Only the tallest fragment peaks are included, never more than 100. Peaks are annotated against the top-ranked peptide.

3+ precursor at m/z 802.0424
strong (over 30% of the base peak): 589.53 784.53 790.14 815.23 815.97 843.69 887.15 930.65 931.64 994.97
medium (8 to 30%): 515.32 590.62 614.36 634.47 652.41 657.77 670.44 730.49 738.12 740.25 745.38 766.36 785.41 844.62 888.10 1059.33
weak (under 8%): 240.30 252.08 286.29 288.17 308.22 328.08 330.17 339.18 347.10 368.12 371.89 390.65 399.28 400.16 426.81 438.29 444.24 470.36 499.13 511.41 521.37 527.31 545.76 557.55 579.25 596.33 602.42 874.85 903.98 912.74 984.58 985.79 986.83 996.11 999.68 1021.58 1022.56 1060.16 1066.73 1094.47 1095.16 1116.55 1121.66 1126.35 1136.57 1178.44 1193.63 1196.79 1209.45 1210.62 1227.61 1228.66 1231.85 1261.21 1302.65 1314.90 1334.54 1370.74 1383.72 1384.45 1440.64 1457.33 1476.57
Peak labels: nothing assigned
First choice: unassigned
Observed mass: 2403.105 Da

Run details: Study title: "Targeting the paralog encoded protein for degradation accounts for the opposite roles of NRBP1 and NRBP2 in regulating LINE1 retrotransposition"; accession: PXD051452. The sample was taken from Homo sapiens. Conditions of this sample: strain: MCF-7; material: cells; extract: immunoprecipitate, in-gel trypsin digest. enzyme=trypsin. Fragment tolerance: 0.5 m/z.